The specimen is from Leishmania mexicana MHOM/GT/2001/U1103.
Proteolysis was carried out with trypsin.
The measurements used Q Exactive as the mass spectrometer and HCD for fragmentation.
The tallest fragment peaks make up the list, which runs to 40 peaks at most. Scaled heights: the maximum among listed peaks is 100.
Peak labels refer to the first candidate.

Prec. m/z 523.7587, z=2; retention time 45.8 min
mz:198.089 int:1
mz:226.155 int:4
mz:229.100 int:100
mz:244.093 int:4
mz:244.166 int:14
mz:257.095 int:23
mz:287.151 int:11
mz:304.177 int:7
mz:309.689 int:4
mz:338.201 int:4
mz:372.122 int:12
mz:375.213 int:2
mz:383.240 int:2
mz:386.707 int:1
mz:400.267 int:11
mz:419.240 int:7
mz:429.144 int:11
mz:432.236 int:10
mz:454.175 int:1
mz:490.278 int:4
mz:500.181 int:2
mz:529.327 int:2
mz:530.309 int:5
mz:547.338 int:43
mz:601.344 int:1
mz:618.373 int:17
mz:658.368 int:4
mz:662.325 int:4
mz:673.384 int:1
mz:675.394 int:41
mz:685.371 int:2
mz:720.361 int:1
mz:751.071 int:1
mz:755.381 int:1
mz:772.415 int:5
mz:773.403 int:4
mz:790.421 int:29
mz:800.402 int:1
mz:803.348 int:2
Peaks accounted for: y2 at 244.166, y3 at 400.267, y4 at 547.338, y5 at 618.373, y5(2+) at 309.689, y6 at 675.394, y6(2+) at 338.201, y7 at 790.421, b2 at 257.095, b3 at 372.122, b4 at 429.144, b5 at 500.181, b7 at 803.348, y2-H2O at 226.155, y3-NH3 at 383.240, y4-H2O at 529.327, y4-NH3 at 530.309, y5-NH3 at 601.344, y6-NH3 at 658.368, y7-H2O at 772.415, y7-H2O(2+) at 386.707, a2 at 229.100, internal-DGA at 244.093, internal-FR at 304.177, internal-AFR at 375.213, internal-GAFR at 432.236
Putative IDs:
1. C(pyrocam)IDGAFRPK	favoured, 75%